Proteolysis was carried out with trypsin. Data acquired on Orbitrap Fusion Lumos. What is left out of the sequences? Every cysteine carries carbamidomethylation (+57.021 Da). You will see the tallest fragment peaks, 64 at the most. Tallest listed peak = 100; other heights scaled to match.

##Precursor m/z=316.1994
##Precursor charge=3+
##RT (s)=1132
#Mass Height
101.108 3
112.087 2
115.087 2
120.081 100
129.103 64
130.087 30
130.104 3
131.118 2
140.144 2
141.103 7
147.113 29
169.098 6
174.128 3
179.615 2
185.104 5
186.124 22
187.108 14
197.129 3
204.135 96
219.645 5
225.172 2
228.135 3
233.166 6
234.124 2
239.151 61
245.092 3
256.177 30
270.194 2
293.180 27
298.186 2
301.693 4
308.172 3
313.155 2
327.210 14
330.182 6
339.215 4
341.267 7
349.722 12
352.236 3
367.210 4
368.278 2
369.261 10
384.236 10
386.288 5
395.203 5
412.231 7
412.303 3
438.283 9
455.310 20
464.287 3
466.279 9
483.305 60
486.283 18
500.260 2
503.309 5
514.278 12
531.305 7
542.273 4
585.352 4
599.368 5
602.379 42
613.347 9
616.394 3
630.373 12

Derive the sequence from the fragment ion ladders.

The neutral mass of the precursor (m/z 316.1994, 3+) is 945.576 Da.

y series | from C-terminus | start H2O + H+ (19.018):
y1 147.113: +128.095 = K
y2 204.135: +57.022 = G
y4 464.287: +260.152 = a gap (could be F + L/I, in either order)
Step from the last y ion to MH+: 482.30 = a gap, left open

b series read N-terminus first; origin at a proton (1.007):
b2 256.177: +255.170 = a gap (could be R + V, in either order)
b3 369.261: +113.084 = L/I
b4 483.305: +114.044 = N
b5 630.373: +147.068 = F
Delta mass, final b ion to full peptide (MH+ minus water): 298.20 = a gap, left open

Between the cleavages of b 630.373 and y 204.135, by the precursor mass: 113.08 = L/I

These steps get as far as [255.170]LNFLGK, leaving the gaps open. L is written for L/I.

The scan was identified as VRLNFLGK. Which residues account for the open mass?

The gap of 255.170 is VR, calculated 255.170.
Calculated mass 945.576 Da; observed 945.576 Da.

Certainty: 0.99
Ions assigned:
ion	m/z
immonium K	101.108
immonium R-NH3	112.087
immonium F	120.081
y_1-H2O	129.103
y_1-NH3	130.087
y_1-H2O isotope	130.104
y_1	147.113
y_2-H2O	186.124
y_2-NH3	187.108
y_2	204.135
LN internal	228.135
b_2-NH3	239.151
b_2	256.177
RL internal	270.194
a_3	341.267
b_3-NH3	352.236
b_3	369.261
RLN internal	384.236
a_4	455.310
y_4	464.287
b_4-NH3	466.279
b_4	483.305
RLNF internal	531.305
a_5	602.379
b_5-NH3	613.347
b_5	630.373